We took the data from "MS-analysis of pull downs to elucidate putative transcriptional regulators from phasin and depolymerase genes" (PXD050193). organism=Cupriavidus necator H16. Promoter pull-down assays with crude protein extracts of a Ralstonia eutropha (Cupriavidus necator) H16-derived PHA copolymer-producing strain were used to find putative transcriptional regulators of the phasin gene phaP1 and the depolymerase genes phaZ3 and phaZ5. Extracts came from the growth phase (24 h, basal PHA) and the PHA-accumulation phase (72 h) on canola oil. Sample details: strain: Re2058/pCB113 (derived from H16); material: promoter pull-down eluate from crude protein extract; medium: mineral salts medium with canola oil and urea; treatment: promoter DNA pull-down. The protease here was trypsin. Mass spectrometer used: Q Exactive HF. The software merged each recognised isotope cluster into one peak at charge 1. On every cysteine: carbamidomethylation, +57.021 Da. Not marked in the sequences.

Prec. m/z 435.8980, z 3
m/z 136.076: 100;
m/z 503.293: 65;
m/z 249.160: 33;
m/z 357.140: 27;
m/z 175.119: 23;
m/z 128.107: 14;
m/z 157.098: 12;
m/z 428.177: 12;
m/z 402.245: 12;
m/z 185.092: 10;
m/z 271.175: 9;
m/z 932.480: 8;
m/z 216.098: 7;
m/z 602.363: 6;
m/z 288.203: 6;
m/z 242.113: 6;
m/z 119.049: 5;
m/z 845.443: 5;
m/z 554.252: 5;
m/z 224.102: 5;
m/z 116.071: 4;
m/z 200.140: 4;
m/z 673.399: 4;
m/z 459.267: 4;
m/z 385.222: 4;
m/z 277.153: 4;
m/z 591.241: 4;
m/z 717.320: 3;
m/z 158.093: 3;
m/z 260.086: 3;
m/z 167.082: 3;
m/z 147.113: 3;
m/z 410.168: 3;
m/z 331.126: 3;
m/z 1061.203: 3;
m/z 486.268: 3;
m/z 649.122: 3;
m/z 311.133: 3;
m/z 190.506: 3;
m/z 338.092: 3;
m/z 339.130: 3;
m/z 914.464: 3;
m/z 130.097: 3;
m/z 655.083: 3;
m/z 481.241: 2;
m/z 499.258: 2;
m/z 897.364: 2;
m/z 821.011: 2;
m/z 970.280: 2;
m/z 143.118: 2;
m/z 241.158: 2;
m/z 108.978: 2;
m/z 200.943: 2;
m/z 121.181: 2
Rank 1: YLPSGDAVTNIR
Confidence in the match: confident, 99%
Mods: none; Elemental formula: C57H92N16O19; Explained intensity: 80%; Bond coverage: 9 of 11; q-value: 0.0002; Precursor neutral mass: 1304.672 Da; Residues the ladder does not order: Y1-L2, G5-D6
Peak identities: 136.076 imm(Y), 503.293 y4, 249.160 a2, 357.140 internal-PSGD, 175.119 y1, 157.098 internal-PS-CO, 428.177 internal-PSGDA, 402.245 y3, 185.092 internal-PS, 271.175 y2-NH3, 932.480 y9, 216.098 internal-TN, 602.363 y5, 288.203 y2, 242.113 internal-PSG, 845.443 y8, 224.102 internal-PSG-H2O, 673.399 y6, 385.222 y3-NH3, 277.153 b2, 158.093 y1-NH3, 260.086 internal-SGD, 167.082 internal-PS-H2O, 331.126 internal-SGDA, 486.268 y4-NH3, 914.464 y9-H2O